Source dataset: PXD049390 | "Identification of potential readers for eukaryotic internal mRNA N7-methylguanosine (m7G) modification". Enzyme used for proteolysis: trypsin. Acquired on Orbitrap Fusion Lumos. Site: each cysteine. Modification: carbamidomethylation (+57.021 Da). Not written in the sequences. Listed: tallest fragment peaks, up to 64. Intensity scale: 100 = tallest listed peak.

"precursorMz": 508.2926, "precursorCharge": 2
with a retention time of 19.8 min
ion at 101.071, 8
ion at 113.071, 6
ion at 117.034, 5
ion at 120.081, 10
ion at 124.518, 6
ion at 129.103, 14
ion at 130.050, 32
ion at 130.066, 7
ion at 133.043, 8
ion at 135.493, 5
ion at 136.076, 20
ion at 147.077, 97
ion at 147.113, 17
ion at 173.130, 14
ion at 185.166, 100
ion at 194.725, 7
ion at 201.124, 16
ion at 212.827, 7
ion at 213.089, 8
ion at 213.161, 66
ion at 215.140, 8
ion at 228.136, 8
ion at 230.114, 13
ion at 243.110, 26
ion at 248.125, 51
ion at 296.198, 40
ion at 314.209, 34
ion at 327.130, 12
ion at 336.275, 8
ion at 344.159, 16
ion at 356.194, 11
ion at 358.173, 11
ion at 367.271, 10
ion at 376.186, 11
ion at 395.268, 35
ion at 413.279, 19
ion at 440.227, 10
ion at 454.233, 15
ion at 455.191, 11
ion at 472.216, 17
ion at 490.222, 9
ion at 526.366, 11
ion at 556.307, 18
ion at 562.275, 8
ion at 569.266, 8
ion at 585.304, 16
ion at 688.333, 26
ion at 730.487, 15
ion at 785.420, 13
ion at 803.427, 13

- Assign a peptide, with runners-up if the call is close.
  VLTVINQTQ
Estimated probability: 0.99

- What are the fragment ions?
  101.071 imm Q, 130.050 y1-NH3, 147.077 y1, 173.130 internal TV-CO, 185.166 a2, 201.124 internal TV, 213.161 b2, 215.140 internal LT, 228.136 internal IN, 230.114 y2-H2O, 243.110 internal NQ, 248.125 y2, 296.198 b3-H2O, 314.209 b3, 344.159 internal NQT, 356.194 internal INQ, 358.173 y3-H2O, 376.186 y3, 395.268 b4-H2O, 413.279 b4, 472.216 y4-H2O, 490.222 y4, 526.366 b5, 585.304 y5-H2O, 785.420 y7-H2O, 803.427 y7

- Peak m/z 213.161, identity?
  m/z 213.161 is due to b2, that is, the first 2 residues (VL), charge 1+.